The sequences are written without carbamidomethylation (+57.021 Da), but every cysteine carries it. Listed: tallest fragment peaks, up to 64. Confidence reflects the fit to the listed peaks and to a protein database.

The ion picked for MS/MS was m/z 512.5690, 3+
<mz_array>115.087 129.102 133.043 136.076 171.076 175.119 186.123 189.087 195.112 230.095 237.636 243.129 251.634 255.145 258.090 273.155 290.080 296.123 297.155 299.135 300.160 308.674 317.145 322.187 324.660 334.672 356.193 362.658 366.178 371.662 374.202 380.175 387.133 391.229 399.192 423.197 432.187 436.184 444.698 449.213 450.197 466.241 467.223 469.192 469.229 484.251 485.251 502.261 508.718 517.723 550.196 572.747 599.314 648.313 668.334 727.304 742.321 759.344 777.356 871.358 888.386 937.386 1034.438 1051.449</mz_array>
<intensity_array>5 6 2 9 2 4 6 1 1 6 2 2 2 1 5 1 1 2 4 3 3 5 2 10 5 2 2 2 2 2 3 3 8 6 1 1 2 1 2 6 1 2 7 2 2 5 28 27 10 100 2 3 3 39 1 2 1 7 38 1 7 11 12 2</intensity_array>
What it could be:
1. GKSTQPCEYYFR (prob. 99%)
Formula: C68H98N18O21S
Calculated mass: 1534.6875 Da
Share of listed intensity explained: 86%
Precursor neutral mass: 1534.685 Da
Order not shown by the fragments: G1-K2
Peak labels:
mz,ion
133.04,Imm-C(cam)
136.08,Imm-Y
171.08,internal-ST-H2O
175.12,y(1)
186.12,b(2)
189.09,internal-ST
230.10,internal-PC-CO
243.13,y(3)^2
251.63,b(5)^2
255.15,b(3)-H2O
258.09,internal-PC
273.16,b(3)
290.08,internal-CE
299.14,internal-STQ-H2O
300.16,b(6)^2
317.15,internal-STQ
322.19,y(2)
324.66,y(4)^2
356.19,b(4)-H2O
371.66,b(7)-NH3^2
374.20,b(4)
380.18,b(7)^2
387.13,internal-PCE
436.18,b(8)-NH3^2
444.70,b(8)^2
469.19,y(6)^2
484.25,b(5)-H2O
485.25,y(3)
502.26,b(5)
508.72,y(7)-H2O^2
517.72,y(7)^2
550.20,internal-PCEY
572.75,y(8)-H2O^2
599.31,b(6)
648.31,y(4)
742.32,b(7)-NH3
759.34,b(7)
777.36,y(5)
871.36,b(8)-NH3
888.39,b(8)
937.39,y(6)
1034.44,y(7)
1051.45,b(9)

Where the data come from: Fragmentation mode: HCD. Origin: chemical peptide synthesis.